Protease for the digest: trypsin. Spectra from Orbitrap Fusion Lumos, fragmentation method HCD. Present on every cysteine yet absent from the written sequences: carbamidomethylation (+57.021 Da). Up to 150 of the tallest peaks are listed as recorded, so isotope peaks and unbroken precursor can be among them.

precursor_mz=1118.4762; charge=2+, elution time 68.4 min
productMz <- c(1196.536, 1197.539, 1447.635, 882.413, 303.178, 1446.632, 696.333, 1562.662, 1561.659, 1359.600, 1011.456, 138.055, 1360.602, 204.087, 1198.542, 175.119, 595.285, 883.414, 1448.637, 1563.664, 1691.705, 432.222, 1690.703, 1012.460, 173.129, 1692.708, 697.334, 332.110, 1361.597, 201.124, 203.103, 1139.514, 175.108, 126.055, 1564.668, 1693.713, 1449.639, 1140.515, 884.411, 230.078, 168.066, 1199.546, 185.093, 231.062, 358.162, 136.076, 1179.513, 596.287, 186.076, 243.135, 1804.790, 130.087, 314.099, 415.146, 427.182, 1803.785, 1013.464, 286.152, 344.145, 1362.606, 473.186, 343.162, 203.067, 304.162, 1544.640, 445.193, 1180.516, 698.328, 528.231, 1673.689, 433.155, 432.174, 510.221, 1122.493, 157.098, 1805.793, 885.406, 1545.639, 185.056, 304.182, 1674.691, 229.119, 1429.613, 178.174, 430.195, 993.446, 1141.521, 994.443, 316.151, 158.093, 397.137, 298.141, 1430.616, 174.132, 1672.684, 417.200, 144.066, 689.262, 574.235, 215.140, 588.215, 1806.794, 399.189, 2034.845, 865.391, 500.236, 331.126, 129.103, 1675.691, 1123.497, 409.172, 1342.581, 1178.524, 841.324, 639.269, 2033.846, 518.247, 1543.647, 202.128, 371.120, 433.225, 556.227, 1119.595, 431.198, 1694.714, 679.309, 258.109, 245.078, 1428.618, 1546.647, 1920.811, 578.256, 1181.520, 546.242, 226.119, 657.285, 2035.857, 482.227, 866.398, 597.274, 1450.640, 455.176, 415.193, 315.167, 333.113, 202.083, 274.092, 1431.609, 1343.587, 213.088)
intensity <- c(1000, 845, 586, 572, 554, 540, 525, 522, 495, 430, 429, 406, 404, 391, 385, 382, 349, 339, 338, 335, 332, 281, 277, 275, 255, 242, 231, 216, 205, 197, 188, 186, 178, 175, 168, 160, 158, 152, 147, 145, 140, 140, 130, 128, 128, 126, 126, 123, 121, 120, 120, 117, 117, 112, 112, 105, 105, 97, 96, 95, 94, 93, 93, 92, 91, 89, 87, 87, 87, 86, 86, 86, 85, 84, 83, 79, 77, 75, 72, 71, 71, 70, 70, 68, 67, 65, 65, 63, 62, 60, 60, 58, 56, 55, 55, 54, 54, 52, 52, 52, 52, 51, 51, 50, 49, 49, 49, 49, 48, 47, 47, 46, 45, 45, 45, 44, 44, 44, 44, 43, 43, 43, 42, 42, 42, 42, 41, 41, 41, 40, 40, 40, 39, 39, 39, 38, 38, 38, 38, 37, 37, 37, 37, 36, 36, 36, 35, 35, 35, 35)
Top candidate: TTN[Deamidated]DLEDSYGQEWTYEQR
Probability correct: 98%
Formula: C95H134N24O39
Protein: Sodium/potassium-transporting ATPase subunit alpha-2 (Atp1a2, Q6PIE5)
Residues: 891-908
Precursor neutral mass: 2234.938 Da
Ions assigned:
| m/z | ion |
|---|---|
| 136.08 | imm(Y) |
| 158.09 | y1-NH3 |
| 175.11 | a2 |
| 175.12 | y1 |
| 185.06 | internal DS-H2O |
| 185.09 | b2-H2O |
| 201.12 | internal DL-CO |
| 202.13 | internal DL-CO 13C |
| 203.07 | internal DS |
| 203.10 | b2 |
| 215.14 | internal LE-CO |
| 229.12 | internal DL |
| 231.06 | internal N[Deamidated]D |
| 243.14 | internal LE |
| 245.08 | internal ED |
| 258.11 | internal QE |
| 286.15 | y2-NH3 |
| 303.18 | y2 |
| 304.18 | y2 13C |
| 314.10 | internal TN[Deamidated]D-H2O |
| 332.11 | internal TN[Deamidated]D |
| 333.11 | internal TN[Deamidated]D 13C |
| 344.15 | internal N[Deamidated]DL |
| 358.16 | internal DLE |
| 415.15 | b4-H2O |
| 415.19 | y3-NH3 |
| 432.22 | y3 |
| 433.16 | b4 |
| 433.23 | y3 13C |
| 445.19 | internal TN[Deamidated]DL |
| 473.19 | internal N[Deamidated]DLE |
| 518.25 | a5 |
| 528.23 | b5-H2O |
| 546.24 | b5 |
| 578.26 | y4-NH3 |
| 595.29 | y4 |
| 596.29 | y4 13C |
| 679.31 | y5-NH3 |
| 696.33 | y5 |
| 697.33 | y5 13C |
| 865.39 | y6-NH3 |
| 866.40 | y6-NH3 13C |
| 882.41 | y6 |
| 883.41 | y6 13C |
| 884.41 | y6 13C2 |
| 993.45 | y7-H2O |
| 994.44 | y7-H2O 13C |
| 1011.46 | y7 |
| 1012.46 | y7 13C |
| 1013.46 | y7 13C2 |
| 1122.49 | y8-NH3 |
| 1123.50 | y8-NH3 13C |
| 1139.51 | y8 |
| 1140.52 | y8 13C |
| 1141.52 | y8 13C2 |
| 1178.52 | y9-H2O |
| 1179.51 | y9-NH3 |
| 1180.52 | y9-NH3 13C |
| 1181.52 | y9-NH3 13C2 |
| 1196.54 | y9 |
| 1197.54 | y9 13C |
| 1198.54 | y9 13C2 |
| 1199.55 | y9 13C3 |
| 1342.58 | y10-NH3 |
| 1343.59 | y10-NH3 13C |
| 1359.60 | y10 |
| 1360.60 | y10 13C |
| 1361.60 | y10 13C2 |
| 1362.61 | y10 13C3 |
| 1428.62 | y11-H2O |
| 1429.61 | y11-NH3 |
| 1430.62 | y11-NH3 13C |
| 1431.61 | y11-NH3 13C2 |
| 1446.63 | y11 |
| 1447.64 | y11 13C |
| 1448.64 | y11 13C2 |
| 1449.64 | y11 13C3 |
| 1543.65 | y12-H2O |
| 1544.64 | y12-NH3 |
| 1545.64 | y12-NH3 13C |
| 1546.65 | y12-NH3 13C2 |
| 1561.66 | y12 |
| 1562.66 | y12 13C |
| 1563.66 | y12 13C2 |
| 1564.67 | y12 13C3 |
| 1672.68 | y13-H2O |
| 1673.69 | y13-NH3 |
| 1674.69 | y13-NH3 13C |
| 1675.69 | y13-NH3 13C2 |
| 1690.70 | y13 |
| 1691.71 | y13 13C |
| 1692.71 | y13 13C2 |
| 1693.71 | y13 13C3 |
| 1803.79 | y14 |
| 1804.79 | y14 13C |
| 1805.79 | y14 13C2 |
| 1806.79 | y14 13C3 |
| 2033.85 | y16 |
| 2034.85 | y16 13C |
| 2035.86 | y16 13C2 |